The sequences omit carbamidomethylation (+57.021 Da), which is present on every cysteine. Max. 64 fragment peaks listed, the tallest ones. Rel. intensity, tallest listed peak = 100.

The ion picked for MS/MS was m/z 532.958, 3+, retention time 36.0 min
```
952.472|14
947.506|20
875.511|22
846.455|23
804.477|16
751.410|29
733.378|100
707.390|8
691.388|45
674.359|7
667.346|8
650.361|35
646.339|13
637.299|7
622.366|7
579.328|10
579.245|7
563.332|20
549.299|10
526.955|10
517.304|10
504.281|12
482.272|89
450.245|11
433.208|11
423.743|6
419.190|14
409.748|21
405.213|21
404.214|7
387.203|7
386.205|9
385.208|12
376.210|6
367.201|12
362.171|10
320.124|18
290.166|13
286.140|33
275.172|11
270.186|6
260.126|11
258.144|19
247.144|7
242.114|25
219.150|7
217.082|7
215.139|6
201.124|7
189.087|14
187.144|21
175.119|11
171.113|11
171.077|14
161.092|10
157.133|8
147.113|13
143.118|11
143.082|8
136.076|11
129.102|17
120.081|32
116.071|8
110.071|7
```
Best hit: RLPDPATISELEQK (99%)
PTMs: none | Calculated monoisotopic mass: 1595.8519 Da | Explained intensity: 50% | Cleavages seen: 10 of 13 | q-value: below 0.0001 | Precursor neutral mass: 1595.852 Da | Stretches of unproven order: R1-D4
Matched peaks: 147.113 is y1 | 275.172 is y2 | 404.214 is y3 | 517.304 is y4 | 646.339 is y5 | 733.378 is y6 | 846.455 is y7 | 947.506 is y8 | 482.272 is b4 | 579.328 is b5 | 290.166 is b5^2+ | 650.361 is b6 | 751.410 is b7 | 376.210 is b7^2+ | 129.102 is y1-H2O | 258.144 is y2-NH3 | 386.205 is y3-H2O | 549.299 is y10-H2O^2+ | 175.119 is b3-H2O^2+ | 367.201 is b7-H2O^2+ | 423.743 is b8-H2O^2+ | 622.366 is a6 | 526.955 is prec-H2O^3+ | 187.144 is TI-CO internal | 201.124 is IS internal | 215.139 is TI internal | 217.082 is SE internal
Likely also present: STAIQLFQR (2+), giving 189.087 is b2 | 260.126 is b3 | 450.245 is y3 | 563.332 is y4 | 691.388 is y5 | 804.477 is y6 | 875.511 is y7

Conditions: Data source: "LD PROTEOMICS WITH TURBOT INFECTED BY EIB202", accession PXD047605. Organism of origin: Scophthalmus maximus. Conditions of this sample: material: liver lipid droplets; time: 48 hours post-injection; treatment: PBS injection (control). The proteins had been digested by trypsin. The peptide ions were fragmented by HCD; the mass spectrometer was Q Exactive HF.